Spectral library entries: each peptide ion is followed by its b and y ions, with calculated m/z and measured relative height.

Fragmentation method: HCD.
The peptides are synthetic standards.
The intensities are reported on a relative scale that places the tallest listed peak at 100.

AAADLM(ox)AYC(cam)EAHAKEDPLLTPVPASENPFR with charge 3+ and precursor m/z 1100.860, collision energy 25
143.081:3 <b2>
175.119:3 <y1>
214.119:1 <b3>
329.146:10 <b4>
419.240:2 <y3>
442.230:10 <b5>
459.227:6 <y8 2+>
533.283:3 <y4>
557.288:5 <y10 2+>
589.265:10 <b6>
607.812:3 <y11 2+>
660.302:7 <b7>
749.358:3 <y6>
769.422:12 <y14 2+>
823.365:6 <b8>
824.858:4 <b15 2+>
882.372:25 <b16 2+>
917.448:42 <y8>
987.440:10 <b18 2+>
991.023:5 <y18 2+>
1016.516:3 <y9>
1043.982:24 <b19 2+>
1059.553:4 <y19 2+>
1094.506:39 <b20 2+>
1112.439:3 <b10>
1113.569:100 <y10>
1183.476:3 <b11>
1192.567:7 <b22 2+>
1214.616:39 <y11>
1239.608:5 <y22 2+>
1320.535:3 <b12>
1321.139:4 <y23 2+>
1327.700:12 <y12>
1356.658:6 <y24 2+>
1537.837:13 <y14>
1763.736:4 <b16>

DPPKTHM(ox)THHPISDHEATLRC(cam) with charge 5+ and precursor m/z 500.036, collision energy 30
179.048:21 <y1>
213.087:15 <b2>
335.150:17 <y2>
375.184:5 <y6 2+>
433.543:72 <y11 3+>
443.714:22 <y7 2+>
448.234:29 <y3>
479.230:24 <y12 3+>
499.242:10 <b13 3+>
501.227:6 <y8 2+>
544.743:38 <y9 2+>
549.281:68 <y4>
558.599:6 <y14 3+>
583.271:7 <b15 3+>
601.285:28 <y10 2+>
607.610:12 <y15 3+>
620.318:93 <y5>
649.812:100 <y11 2+>
653.297:8 <y16 3+>
686.979:28 <y17 3+>
718.341:8 <y12 2+>
729.678:7 <y18 3+>
748.359:18 <b13 2+>
749.361:43 <y6>
1088.479:5 <y9>

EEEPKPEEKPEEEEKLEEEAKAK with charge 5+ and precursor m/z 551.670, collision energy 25
147.113:10 <y1>
209.145:46 <y4 2+>
218.150:8 <y2>
259.092:21 <b2>
273.666:4 <y5 2+>
306.503:3 <y8 3+>
338.187:5 <y6 2+>
346.245:5 <y3>
349.201:5 <y9 3+>
388.135:3 <b3>
392.215:26 <y10 3+>
402.709:3 <y7 2+>
417.282:12 <y4>
435.230:9 <y11 3+>
459.251:20 <y8 2+>
478.244:3 <y12 3+>
523.298:9 <y9 2+>
553.609:96 <y14 3+>
587.819:8 <y10 2+>
596.307:4 <y15 3+>
613.283:6 <b5>
639.321:7 <y16 3+>
675.367:8 <y6>
682.336:4 <y17 3+>
714.686:100 <y18 3+>
781.383:3 <y13 2+>
804.410:5 <y7>
829.910:8 <y14 2+>

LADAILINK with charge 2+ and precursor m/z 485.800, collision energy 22
147.113:18 <y1>
185.128:76 <b2>
261.156:14 <y2>
300.155:35 <b3>
371.193:37 <b4>
374.240:20 <y3>
484.277:18 <b5>
487.324:29 <y4>
600.408:26 <y5>
671.445:11 <y6>
786.472:100 <y7>
857.509:27 <y8>

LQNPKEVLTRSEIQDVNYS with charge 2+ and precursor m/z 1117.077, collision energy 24
242.150:9 <b2>
356.193:9 <b3>
710.383:9 <b6>
818.954:16 <b14 2+>
876.468:54 <b15 2+>
926.002:69 <b16 2+>
939.484:13 <y16 2+>
983.024:53 <b17 2+>
996.505:15 <y17 2+>
1064.555:100 <b18 2+>
1311.618:9 <y11>
1508.843:13 <b13>

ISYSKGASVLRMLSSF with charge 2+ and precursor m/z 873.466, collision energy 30
166.086:9 <y1>
201.123:18 <b2>
253.118:9 <y2>
340.150:4 <y3>
364.187:6 <b3>
451.219:17 <b4>
579.314:8 <b5>
581.833:4 <b11 2+>
636.335:8 <b6>
647.353:10 <b12 2+>
648.361:21 <y12 2+>
691.877:23 <y13 2+>
703.895:12 <b13 2+>
707.372:11 <b7>
740.376:12 <y6>
747.411:13 <b14 2+>
773.408:28 <y14 2+>
790.927:10 <b15 2+>
794.404:4 <b8>
816.924:23 <y15 2+>
853.460:20 <y7>
893.473:4 <b9>
952.528:9 <y8>
1039.560:31 <y9>
1110.598:16 <y10>
1162.658:4 <b11>
1167.619:100 <y11>
1295.714:15 <y12>
1382.746:12 <y13>
1545.809:4 <y14>

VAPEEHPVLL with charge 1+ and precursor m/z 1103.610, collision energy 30
245.186:6 <y2>
441.307:26 <y4>
526.251:13 <b5>
578.366:18 <y5>
663.310:100 <b6>
707.409:7 <y6>
760.362:16 <b7>
859.431:28 <b8>
933.504:38 <y8>
972.515:32 <b9>
1004.541:5 <y9>

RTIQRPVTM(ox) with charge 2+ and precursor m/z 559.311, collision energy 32
166.053:46 <y1>
250.153:8 <b4 2+>
258.156:6 <b2>
267.101:86 <y2>
328.204:42 <b5 2+>
371.240:19 <b3>
376.730:4 <b6 2+>
426.264:30 <b7 2+>
430.737:4 <y7 2+>
463.222:62 <y4>
476.788:100 <b8 2+>
499.299:32 <b4>
619.323:7 <y5>
655.400:34 <b5>
747.382:17 <y6>
860.466:17 <y7>
961.514:54 <y8>

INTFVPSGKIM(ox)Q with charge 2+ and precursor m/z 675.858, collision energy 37
147.076:5 <y1>
228.134:63 <b2>
294.112:19 <y2>
329.182:60 <b3>
388.702:9 <y7 2+>
407.196:10 <y3>
438.236:1 <y8 2+>
476.250:5 <b4>
529.306:5 <b10 2+>
535.291:7 <y4>
575.319:2 <b5>
592.312:17 <y5>
679.344:13 <y6>
776.397:100 <y7>
875.466:12 <y8>
1022.534:2 <y9>
1123.582:1 <y10>

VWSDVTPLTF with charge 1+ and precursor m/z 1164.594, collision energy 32
166.086:8 <y1>
267.134:81 <y2>
286.155:64 <b2>
373.187:11 <b3>
380.218:10 <y3>
477.271:100 <y4>
488.214:58 <b4>
578.318:30 <y5>
587.282:16 <b5>
688.330:18 <b6>
785.383:6 <b7>
898.467:2 <b8>
999.515:1 <b9>

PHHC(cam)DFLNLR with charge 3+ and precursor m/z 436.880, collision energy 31
175.119:26 <y1>
186.593:4 <b3 2+>
235.119:33 <b2>
258.169:1 <y4 2+>
266.608:9 <b4 2+>
288.203:17 <y2>
324.121:99 <b5 2+>
372.178:18 <b3>
397.656:24 <b6 2+>
402.246:100 <y3>
454.198:2 <b7 2+>
469.232:3 <y7 2+>
511.219:3 <b8 2+>
515.330:76 <y4>
532.208:3 <b4>
537.761:29 <y8 2+>
606.291:22 <y9 2+>
647.235:24 <b5>
662.398:35 <y5>
777.425:15 <y6>
794.304:19 <b6>
937.456:16 <y7>
1074.515:2 <y8>

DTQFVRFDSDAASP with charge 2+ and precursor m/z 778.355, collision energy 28
116.071:100 <y1>
203.103:84 <y2>
217.082:5 <b2>
274.140:3 <y3>
345.140:10 <b3>
492.209:9 <b4>
505.241:2 <b8 2+>
548.757:3 <b9 2+>
591.277:5 <b5>
606.270:32 <b10 2+>
641.789:38 <b11 2+>
677.307:15 <b12 2+>
720.823:16 <b13 2+>
747.378:8 <b6>
894.447:4 <b7>
965.432:4 <y9>
1009.474:13 <b8>
1064.501:2 <y10>
1096.506:8 <b9>
1211.533:22 <b10>
1282.570:23 <b11>
1353.607:54 <b12>
1440.639:46 <b13>